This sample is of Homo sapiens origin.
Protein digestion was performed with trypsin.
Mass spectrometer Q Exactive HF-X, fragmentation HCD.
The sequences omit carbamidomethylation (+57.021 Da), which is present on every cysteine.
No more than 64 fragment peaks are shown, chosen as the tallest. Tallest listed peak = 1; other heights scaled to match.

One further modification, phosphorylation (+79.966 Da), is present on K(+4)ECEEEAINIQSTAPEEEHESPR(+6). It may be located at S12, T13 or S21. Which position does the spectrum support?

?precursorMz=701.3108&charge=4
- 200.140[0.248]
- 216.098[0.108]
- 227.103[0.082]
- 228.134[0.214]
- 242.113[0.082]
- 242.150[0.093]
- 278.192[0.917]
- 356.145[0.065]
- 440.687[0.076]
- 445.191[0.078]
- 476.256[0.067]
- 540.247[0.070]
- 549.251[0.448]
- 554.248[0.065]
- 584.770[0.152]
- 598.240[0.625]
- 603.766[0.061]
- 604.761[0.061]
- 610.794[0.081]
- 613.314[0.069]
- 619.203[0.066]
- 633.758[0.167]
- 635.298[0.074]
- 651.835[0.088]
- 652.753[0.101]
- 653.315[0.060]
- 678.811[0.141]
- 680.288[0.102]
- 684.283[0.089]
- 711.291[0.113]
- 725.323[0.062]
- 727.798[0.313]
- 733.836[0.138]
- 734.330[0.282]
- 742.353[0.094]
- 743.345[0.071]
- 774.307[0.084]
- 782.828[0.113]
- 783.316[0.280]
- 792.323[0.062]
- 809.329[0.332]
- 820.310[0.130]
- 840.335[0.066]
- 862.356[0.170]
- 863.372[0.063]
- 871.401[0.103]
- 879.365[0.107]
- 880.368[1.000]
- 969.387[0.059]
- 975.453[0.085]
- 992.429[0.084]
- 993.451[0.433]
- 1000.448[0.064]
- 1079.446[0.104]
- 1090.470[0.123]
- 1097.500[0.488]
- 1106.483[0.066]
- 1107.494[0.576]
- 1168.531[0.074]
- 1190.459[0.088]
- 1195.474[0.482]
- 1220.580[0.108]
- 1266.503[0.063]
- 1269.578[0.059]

The location is S21: K(+4)ECEEEAINIQSTAPEEEHES(ph)PR(+6). The signal assigned to y9++ at 598.240, y10++ at 633.758 and y9 at 1195.474 is compatible with S21 and not with T13. Modification at S21 explains y9++ at 598.240, y10++ at 633.758 and y9 at 1195.474; modification at S12 does not.

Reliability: 0.99
Fragment annotation: 200.14 [internal-IN-CO], 216.10 [internal-QS], 227.10 [internal-PE], 228.13 [internal-IN], 242.15 [internal-IQ], 278.19 [y2], 356.15 [internal-PEE], 440.69 [b7++], 445.19 [y3], 476.26 [y4-H3PO4], 549.25 [y9-H3PO4++], 554.25 [b9++], 584.77 [y10-H3PO4++], 598.24 [y9++], 610.79 [b10++], 613.31 [y5-H3PO4], 633.76 [y10++], 635.30 [y11-H3PO4++], 678.81 [y12-H3PO4++], 680.29 [b5], 684.28 [y11++], 711.29 [y5], 727.80 [y12++], 742.35 [y6-H3PO4], 782.83 [y13-H2O++], 783.32 [y13-NH3++], 809.33 [b6], 840.34 [y6], 862.36 [b7-H2O], 871.40 [y7-H3PO4], 880.37 [b7], 969.39 [y7], 993.45 [b8], 1000.45 [y8-H3PO4], 1090.47 [b9-NH3], 1097.50 [y9-H3PO4], 1106.48 [b19-NH3++], 1107.49 [b9], 1168.53 [y10-H3PO4], 1195.47 [y9], 1220.58 [b10], 1266.50 [y10], 1269.58 [y11-H3PO4]